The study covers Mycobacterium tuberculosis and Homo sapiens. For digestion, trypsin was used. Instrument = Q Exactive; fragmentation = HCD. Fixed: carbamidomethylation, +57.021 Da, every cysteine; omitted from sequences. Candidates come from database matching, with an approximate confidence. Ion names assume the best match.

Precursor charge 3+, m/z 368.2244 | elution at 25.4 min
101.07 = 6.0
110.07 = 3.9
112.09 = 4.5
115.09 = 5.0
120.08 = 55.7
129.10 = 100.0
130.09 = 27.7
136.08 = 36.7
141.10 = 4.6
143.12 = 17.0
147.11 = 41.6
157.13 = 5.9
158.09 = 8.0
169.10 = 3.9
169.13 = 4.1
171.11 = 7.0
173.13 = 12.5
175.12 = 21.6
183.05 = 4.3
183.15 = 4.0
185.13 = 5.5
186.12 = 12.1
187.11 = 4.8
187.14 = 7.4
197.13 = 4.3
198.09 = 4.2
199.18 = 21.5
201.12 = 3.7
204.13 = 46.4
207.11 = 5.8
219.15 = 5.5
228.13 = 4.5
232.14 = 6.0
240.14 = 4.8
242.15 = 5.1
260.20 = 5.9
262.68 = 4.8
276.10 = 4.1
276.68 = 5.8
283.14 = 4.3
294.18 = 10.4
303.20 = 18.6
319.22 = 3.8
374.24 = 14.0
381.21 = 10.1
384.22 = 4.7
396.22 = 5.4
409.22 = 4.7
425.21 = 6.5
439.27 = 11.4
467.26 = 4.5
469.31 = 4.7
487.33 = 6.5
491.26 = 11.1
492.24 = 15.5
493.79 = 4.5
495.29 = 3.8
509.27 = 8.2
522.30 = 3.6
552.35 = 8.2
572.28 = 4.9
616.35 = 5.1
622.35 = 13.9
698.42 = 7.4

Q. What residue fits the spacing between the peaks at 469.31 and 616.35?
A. Observed difference: 147.04. Matching residue: methionine (M) with oxidation. Residue mass: 147.04.

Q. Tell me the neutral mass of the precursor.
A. Subtract 1.00728 from the m/z and multiply the result by 3: 1101.651 Da.

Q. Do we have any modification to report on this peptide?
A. Yes - oxidation on M6.

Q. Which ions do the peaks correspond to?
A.
ion	m/z
y1 +K	147.11
y2 +G	204.13
y3 +V	303.20
y4 +A	374.24
y5 +L	487.33
y10++	495.29
b5	469.31
b6 +M[Oxidation]	616.35
y1-H2O	129.10
y1-NH3	130.09
y2-H2O	186.12
y2-NH3	187.11
y8-CH4SO	698.42
b6-CH4SO	552.35
VAG internal	228.13
AGM[Oxidation] internal	276.10

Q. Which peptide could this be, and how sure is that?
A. LKVAGM[Oxidation]LAVGK (high, 99%)

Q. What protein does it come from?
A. Protein-glutamine gamma-glutamyltransferase E (TGM3, Q08188, Homo sapiens), residues 487 to 497.

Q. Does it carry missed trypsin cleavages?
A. 1, located after K2.

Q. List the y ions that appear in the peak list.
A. y1, y2, y3, y4, y5 and y10.